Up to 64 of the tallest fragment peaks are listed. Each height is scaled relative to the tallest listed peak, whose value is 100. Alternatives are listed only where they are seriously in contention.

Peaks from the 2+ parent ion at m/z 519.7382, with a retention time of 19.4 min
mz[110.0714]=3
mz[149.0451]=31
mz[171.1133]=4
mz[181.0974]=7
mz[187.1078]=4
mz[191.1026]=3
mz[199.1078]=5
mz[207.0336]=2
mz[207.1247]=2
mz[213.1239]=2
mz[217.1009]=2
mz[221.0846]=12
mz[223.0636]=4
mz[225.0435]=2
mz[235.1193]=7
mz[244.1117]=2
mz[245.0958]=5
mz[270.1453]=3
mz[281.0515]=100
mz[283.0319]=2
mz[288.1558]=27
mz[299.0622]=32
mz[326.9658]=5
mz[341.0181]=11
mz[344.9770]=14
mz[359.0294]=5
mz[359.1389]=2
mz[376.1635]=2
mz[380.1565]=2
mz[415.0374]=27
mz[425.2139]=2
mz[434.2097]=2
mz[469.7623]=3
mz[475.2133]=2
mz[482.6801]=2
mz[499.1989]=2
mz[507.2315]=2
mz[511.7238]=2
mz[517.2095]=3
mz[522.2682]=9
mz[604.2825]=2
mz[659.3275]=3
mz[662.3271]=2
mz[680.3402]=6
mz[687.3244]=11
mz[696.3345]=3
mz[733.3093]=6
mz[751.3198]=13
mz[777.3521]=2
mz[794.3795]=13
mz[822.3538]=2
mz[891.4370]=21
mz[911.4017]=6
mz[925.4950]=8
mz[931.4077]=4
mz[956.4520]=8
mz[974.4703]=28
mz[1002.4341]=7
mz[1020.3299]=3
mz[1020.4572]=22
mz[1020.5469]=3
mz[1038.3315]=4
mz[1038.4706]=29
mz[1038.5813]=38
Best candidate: M(+15.99)PNGTPHPTA
Certainty: 0.99
Other possibilities: none close
PTMs: oxidation on M1
Elemental formula: C43H67N13O15S
Share of listed intensity explained: 30%
Backbone bonds with an ion: 8 of 9
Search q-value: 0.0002
Precursor neutral mass: 1037.462 Da
Residues whose order the peaks leave open: G4-T5
Fragment annotation: 1038.4706: precursor; 288.1558: y3; 891.4370: y9; 751.3198: b7; 794.3795: y8; 687.3244: b7-CH4SO; 522.2682: y5; 181.0974: b2-CH4SO; 680.3402: y7; 733.3093: b7-H2O; 245.0958: b2; 931.4077: b9-H2O; 517.2095: b5; 191.1026: y2; 110.0714: imm(H); 270.1453: y3-H2O; 475.2133: b9^2; 777.3521: y8-NH3; 662.3271: y7-H2O; 376.1635: b7^2; 499.1989: b5-H2O; 425.2139: y4; 359.1389: b3; 604.2825: internal PNGTPH; 217.1009: a2

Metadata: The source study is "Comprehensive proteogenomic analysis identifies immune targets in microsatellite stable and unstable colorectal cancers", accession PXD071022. Derived from Homo sapiens. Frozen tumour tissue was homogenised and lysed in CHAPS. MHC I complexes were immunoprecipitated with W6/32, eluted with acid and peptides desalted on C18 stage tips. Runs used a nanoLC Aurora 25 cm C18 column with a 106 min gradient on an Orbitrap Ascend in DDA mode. Sample details: material: primary tumor tissue (large intestine); clinical group: mucinous adenocarcinoma; extract: HLA class I peptides (W6/32 immunoprecipitation). Enzyme: none (no digestion step). Acquired on Orbitrap Ascend.